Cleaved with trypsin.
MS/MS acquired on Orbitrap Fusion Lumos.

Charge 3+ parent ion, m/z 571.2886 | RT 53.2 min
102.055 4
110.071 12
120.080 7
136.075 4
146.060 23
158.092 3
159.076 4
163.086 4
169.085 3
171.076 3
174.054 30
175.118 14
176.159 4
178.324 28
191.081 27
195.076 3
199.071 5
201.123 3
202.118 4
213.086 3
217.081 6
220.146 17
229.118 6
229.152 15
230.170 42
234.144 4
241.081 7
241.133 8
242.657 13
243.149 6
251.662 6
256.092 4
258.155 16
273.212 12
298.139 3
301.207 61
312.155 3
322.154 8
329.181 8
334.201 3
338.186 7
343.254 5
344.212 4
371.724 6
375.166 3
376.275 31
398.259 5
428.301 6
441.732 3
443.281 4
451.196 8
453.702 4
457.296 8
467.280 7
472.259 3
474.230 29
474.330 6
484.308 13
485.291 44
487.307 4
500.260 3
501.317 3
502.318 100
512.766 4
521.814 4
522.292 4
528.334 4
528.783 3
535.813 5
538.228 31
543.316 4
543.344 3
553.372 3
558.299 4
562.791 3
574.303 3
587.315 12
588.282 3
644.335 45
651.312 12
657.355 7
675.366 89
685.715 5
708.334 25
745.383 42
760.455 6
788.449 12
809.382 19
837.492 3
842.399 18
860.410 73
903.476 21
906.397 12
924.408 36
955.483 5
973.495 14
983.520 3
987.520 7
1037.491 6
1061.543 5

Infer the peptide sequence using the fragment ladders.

Precursor (3+) at m/z 571.2886: neutral mass 1710.844 Da.

y-ion series, C-terminus onward, starting at 19.018 (water plus a proton):
y1 175.118: +156.100 = R
y2 322.154: +147.036 = M(+15.99)
y3 451.196: +129.042 = E
y4 538.228: +87.032 = S
y5 651.312: +113.084 = L/I
y6 708.334: +57.022 = G
y7 809.382: +101.048 = T
y8 924.408: +115.026 = D
y9 1037.491: +113.083 = L/I
MH+ minus the last y ion: 674.36 = an open gap

b series, N-terminal residue first, counted from a proton (1.007):
b1 301.207: +300.200 = A with the terminal +229.16
b2 398.259: +97.052 = P
b3 485.291: +87.032 = S
b4 675.366: +190.075 = W(+3.99)
b5 788.449: +113.083 = L/I
b6 903.476: +115.027 = D
b8 1061.543: +158.067 = maybe A + S, or G + T; order not shown

It matches [TMT6plex]-APSW[Trp->Kynurenin]IDTGLSEM[Oxidation]R, which is 1710.845 Da by calculation. Caveat: nothing in these steps tells L from I.

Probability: 0.90
Labelled peaks: {"y1": 175.118, "y2": 322.154, "y3": 451.196, "y4": 538.228, "y5": 651.312, "y6": 708.334, "y7": 809.382, "y8": 924.408, "y9": 1037.491, "b1": 301.207, "b2": 398.259, "b3": 485.291, "b4": 675.366, "b5": 788.449, "b6": 903.476, "b8": 1061.543, "y1-NH3": 158.092, "y2-CH4SO": 258.155, "y4-CH4SO": 474.230, "y5-CH4SO": 587.315, "y6-CH4SO": 644.335, "y7-CH4SO": 745.383, "y8-CH4SO": 860.410, "y8-H2O": 906.397, "y8-H2O(2+)": 453.702, "y9-CH4SO": 973.495, "b3-H2O": 467.280, "b4-H2O": 657.355, "a1": 273.212, "a3": 457.296, "a5": 760.455, "internal-PSW[Trp->Kynurenin]": 375.166, "Imm-E": 102.055, "tag ion": 230.170}